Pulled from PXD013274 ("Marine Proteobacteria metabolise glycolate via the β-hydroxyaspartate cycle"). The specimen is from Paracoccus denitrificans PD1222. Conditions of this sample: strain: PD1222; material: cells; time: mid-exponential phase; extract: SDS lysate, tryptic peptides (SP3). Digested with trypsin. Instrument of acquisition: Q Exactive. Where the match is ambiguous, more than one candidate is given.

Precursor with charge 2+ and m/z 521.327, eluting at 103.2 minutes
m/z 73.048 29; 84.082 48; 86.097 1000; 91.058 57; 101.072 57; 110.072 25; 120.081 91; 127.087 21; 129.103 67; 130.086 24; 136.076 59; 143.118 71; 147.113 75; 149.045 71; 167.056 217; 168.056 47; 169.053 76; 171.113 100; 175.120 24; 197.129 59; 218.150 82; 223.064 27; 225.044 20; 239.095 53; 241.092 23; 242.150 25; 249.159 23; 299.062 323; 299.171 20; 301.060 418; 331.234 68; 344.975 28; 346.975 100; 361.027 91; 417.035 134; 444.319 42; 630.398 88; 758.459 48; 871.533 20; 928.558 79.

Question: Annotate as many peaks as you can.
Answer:
y1	147.113
y2	218.150
y3	331.234
y4	444.319
y5	630.398
y6	758.459
y7	871.533
y8	928.558
b2	171.113
y1-H2O	129.103
y1-NH3	130.086
a2	143.118
int. LQ	242.150
int. GLQ	299.171
imm(K-NH3)	84.082
imm(L/I)	86.097
imm(Q)	101.072

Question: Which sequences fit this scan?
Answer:
#1 LGLQWLLAK	0.99

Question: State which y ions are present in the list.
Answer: y1, y2, y3, y4, y5, y6, y7 and y8.

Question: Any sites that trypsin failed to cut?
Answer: Missed cleavages: none.